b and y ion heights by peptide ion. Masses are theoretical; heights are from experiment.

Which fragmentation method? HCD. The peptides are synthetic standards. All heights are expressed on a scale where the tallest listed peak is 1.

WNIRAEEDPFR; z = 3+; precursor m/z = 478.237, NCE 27
175.12,0.06 y_1+
210.12,0.07 y_3++
267.64,0.01 y_4++
301.13,0.03 b_2+
322.19,0.03 y_2+
419.24,0.67 y_3+
510.25,0.08 y_8++
534.27,0.07 y_4+
566.79,0.32 y_9++
623.81,1.00 y_10++
629.80,0.01 b_10++
663.31,0.06 y_5+
863.39,0.02 y_7+

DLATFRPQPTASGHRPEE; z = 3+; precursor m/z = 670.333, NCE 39
148.06,0.19 y_1+
229.12,0.88 b_2+
277.10,0.03 y_2+
300.16,0.15 b_3+
334.16,0.17 y_5++
374.16,0.23 y_3+
401.20,0.04 b_4+
492.23,0.09 y_9++
530.26,0.13 y_4+
540.76,0.09 y_10++
653.31,0.05 y_12++
667.32,0.15 y_5+
704.37,0.23 b_6+
724.34,0.23 y_6+
731.36,0.14 y_13++
740.37,0.05 b_14++
804.90,0.28 y_14++
811.37,0.40 y_7+
818.42,0.04 b_15++
855.42,0.56 y_15++
882.41,0.55 y_8+
890.94,1.00 y_16++
929.48,0.15 b_8+
983.45,0.14 y_9+
1080.51,0.36 y_10+
1305.62,0.20 y_12+

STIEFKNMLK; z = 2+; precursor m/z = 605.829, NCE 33
147.11,0.57 y_1+
189.09,0.48 b_2+
260.20,0.21 y_2+
391.24,0.10 y_3+
431.21,0.14 b_4+
455.25,0.07 y_7++
505.28,0.37 y_4+
511.79,0.35 y_8++
562.31,0.11 y_9++
578.28,0.08 b_5+
633.38,0.29 y_5+
780.44,0.75 y_6+
820.42,0.17 b_7+
909.49,1.00 y_7+
951.46,0.16 b_8+
1022.57,0.50 y_8+

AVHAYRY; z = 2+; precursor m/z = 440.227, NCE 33
171.11,0.04 b_2+
182.08,0.04 y_1+
308.17,0.13 b_3+
338.18,0.06 y_2+
355.17,1.00 y_5++
379.21,0.02 b_4+
404.71,0.05 y_6++
501.25,0.23 y_3+
572.28,0.78 y_4+
709.34,0.46 y_5+
808.41,0.02 y_6+

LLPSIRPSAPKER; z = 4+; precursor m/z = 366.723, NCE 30
175.12,0.10 y_1+
227.18,0.05 b_2+
265.16,0.10 y_4++
304.16,0.03 y_2+
380.89,0.03 y_10+++
392.72,0.02 y_7++
413.24,0.35 y_11+++
432.26,0.05 y_3+
470.77,0.03 y_8++
527.31,0.18 y_9++
529.31,0.11 y_4+
570.83,1.00 y_10++
600.35,0.01 y_5+
619.35,0.08 y_11++
687.38,0.01 y_6+
784.43,0.09 y_7+

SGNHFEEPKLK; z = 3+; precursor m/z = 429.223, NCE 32
145.06,0.29 b_2+
147.11,0.53 y_1+
198.58,0.02 b_4++
243.18,0.69 y_4++
259.10,0.02 b_3+
260.20,0.61 y_2+
336.64,0.08 b_6++
388.29,0.29 y_3+
396.16,0.33 b_4+
401.16,0.02 b_7++
445.75,0.04 y_7++
485.34,1.00 y_4+
514.28,0.33 y_8++
543.23,0.39 b_5+
570.28,0.05 b_10++
599.81,0.29 y_10++
614.39,0.12 y_5+
672.27,0.49 b_6+
743.43,0.19 y_6+
801.32,0.26 b_7+
890.50,0.27 y_7+
1026.46,0.01 b_9+

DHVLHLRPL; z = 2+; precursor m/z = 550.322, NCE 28
132.10,0.15 y_1+
229.15,0.23 y_2+
253.09,1.00 b_2+
352.16,0.62 b_3+
385.26,0.15 y_3+
424.28,0.11 y_7++
436.25,0.16 b_7++
465.25,0.19 b_4+
492.81,0.54 y_8++
498.34,0.26 y_4+
602.30,0.07 b_5+
635.40,0.65 y_5+
715.39,0.14 b_6+
748.48,0.95 y_6+
847.55,0.61 y_7+
871.49,0.13 b_7+

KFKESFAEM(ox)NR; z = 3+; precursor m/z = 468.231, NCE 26
175.12,0.04 y_1+
276.17,0.12 b_2+
283.12,0.08 y_4++
289.16,0.12 y_2+
318.64,0.19 y_5++
384.21,0.19 b_6++
392.18,0.08 y_6++
404.27,0.04 b_3+
419.73,0.12 b_7++
436.20,0.50 y_3+
484.25,0.12 b_8++
533.31,0.08 b_4+
564.26,0.19 y_9++
565.24,1.00 y_4+
636.28,0.96 y_5+
637.80,0.77 y_10++
767.41,0.12 b_6+
783.35,0.12 y_6+
838.45,0.08 b_7+
870.38,0.08 y_7+
999.42,0.12 y_8+

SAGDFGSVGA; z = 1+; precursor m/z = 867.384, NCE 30
147.08,0.12 y_2+
159.08,0.20 b_2+
331.12,1.00 b_4+
478.19,0.33 b_5+
535.21,0.41 b_6+
622.25,0.43 b_7+
721.32,0.26 b_8+

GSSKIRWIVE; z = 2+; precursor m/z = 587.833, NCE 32
145.06,0.13 b_2+
148.06,0.48 y_1+
247.13,0.61 y_2+
315.19,0.09 b_6++
360.19,0.03 b_4+
408.23,0.36 b_7++
464.77,0.52 b_8++
472.29,0.10 y_7++
473.27,0.10 b_5+
514.31,0.49 b_9++
515.81,0.12 y_8++
559.32,0.07 y_9++
629.37,0.21 b_6+
702.39,0.46 y_5+
815.48,1.00 y_6+
928.54,0.76 b_8+
943.57,0.19 y_7+
1027.60,0.16 b_9+
1030.60,0.19 y_8+

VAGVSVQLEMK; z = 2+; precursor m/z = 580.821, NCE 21
147.11,0.06 y_1+
171.11,0.42 b_2+
228.13,0.18 b_3+
278.15,0.09 y_2+
327.20,0.34 b_4+
407.20,0.06 y_3+
414.23,0.05 b_5+
417.72,0.02 y_7++
495.77,0.11 y_9++
513.30,0.03 b_6+
520.28,0.07 y_4+
531.29,0.13 y_10++
641.36,0.03 b_7+
648.34,0.12 y_5+
747.41,0.16 y_6+
754.45,0.02 b_8+
834.44,1.00 y_7+
933.51,0.08 y_8+
990.53,0.81 y_9+
1014.53,0.03 b_10+
1061.57,0.19 y_10+